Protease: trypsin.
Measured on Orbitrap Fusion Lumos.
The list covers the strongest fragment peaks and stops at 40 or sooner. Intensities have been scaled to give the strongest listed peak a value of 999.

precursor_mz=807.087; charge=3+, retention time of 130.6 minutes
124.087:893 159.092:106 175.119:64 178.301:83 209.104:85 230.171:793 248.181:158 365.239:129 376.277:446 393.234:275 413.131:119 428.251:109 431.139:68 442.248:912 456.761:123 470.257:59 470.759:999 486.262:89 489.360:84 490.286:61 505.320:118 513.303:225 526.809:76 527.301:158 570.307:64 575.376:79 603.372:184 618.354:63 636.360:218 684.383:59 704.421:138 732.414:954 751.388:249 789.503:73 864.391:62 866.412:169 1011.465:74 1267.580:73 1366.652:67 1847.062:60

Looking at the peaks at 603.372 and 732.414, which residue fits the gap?
The observed gap, 129.042, agrees with the residue mass of glutamate (E), 129.043.

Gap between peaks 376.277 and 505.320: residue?
The gap amounts to 129.043; the matching residue is glutamate (E) at residue mass 129.043.

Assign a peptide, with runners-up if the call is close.
[TMT6plex]-YPIEHGIITNWDDMEK[TMT6plex]
Match probability: 99%

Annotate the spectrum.
159.09 -> imm(W), 230.17 -> cleaved tag, 365.24 -> a1, 376.28 -> y1, 393.23 -> b1, 490.29 -> b2, 505.32 -> y2, 575.38 -> a3, 603.37 -> b3, 618.35 -> y3-H2O, 636.36 -> y3, 684.38 -> b10(2+), 704.42 -> a4, 732.41 -> b4, 751.39 -> y4, 866.41 -> y5, 1267.58 -> y8

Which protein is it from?
Actin, alpha skeletal muscle (Acta1, P68134), residues 71 to 86; number of other genes with the same peptide: 5.